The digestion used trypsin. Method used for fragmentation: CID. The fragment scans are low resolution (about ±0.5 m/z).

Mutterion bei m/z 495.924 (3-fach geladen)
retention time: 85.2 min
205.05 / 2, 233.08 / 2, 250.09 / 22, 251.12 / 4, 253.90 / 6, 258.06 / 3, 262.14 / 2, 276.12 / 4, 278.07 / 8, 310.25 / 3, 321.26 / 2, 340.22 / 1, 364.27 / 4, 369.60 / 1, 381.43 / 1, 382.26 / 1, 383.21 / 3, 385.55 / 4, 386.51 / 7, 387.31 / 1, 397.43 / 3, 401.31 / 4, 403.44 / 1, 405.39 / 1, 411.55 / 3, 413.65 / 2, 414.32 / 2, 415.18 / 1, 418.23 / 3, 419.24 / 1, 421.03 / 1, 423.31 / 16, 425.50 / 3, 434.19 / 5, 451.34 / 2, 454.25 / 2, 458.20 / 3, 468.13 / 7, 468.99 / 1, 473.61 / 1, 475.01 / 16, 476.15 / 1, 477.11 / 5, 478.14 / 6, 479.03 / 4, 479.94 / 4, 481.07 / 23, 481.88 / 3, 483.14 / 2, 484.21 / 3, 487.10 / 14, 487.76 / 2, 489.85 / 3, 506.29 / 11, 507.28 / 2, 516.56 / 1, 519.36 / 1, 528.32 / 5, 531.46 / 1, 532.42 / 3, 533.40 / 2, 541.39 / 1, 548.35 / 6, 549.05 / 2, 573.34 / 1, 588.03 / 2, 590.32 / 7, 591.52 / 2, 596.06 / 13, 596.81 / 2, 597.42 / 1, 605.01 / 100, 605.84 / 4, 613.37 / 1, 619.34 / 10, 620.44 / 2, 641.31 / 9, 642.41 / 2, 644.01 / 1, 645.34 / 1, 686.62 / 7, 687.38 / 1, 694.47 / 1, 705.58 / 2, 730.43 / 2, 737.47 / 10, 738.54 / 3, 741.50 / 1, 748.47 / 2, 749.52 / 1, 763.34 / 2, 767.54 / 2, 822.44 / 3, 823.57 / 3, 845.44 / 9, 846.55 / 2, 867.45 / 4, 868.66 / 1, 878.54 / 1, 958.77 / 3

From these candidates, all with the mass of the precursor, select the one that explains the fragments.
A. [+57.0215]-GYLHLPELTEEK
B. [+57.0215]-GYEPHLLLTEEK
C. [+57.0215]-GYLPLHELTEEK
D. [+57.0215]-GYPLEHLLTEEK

(A)

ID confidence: 85%
Fragment matches: 250.09 [a2] | 276.12 [y2] | 278.07 [b2] | 423.31 [y7^2] | 434.19 [b7^2] | 506.29 [y4] | 507.28 [y4 isotope] | 528.32 [b4] | 548.35 [y9^2] | 596.06 [y10-H2O^2] | 605.01 [y10^2] | 619.34 [y5] | 620.44 [y5 isotope] | 641.31 [b5] | 642.41 [b5 isotope] | 748.47 [y6] | 749.52 [y6 isotope] | 845.44 [y7] | 846.55 [y7 isotope] | 867.45 [b7]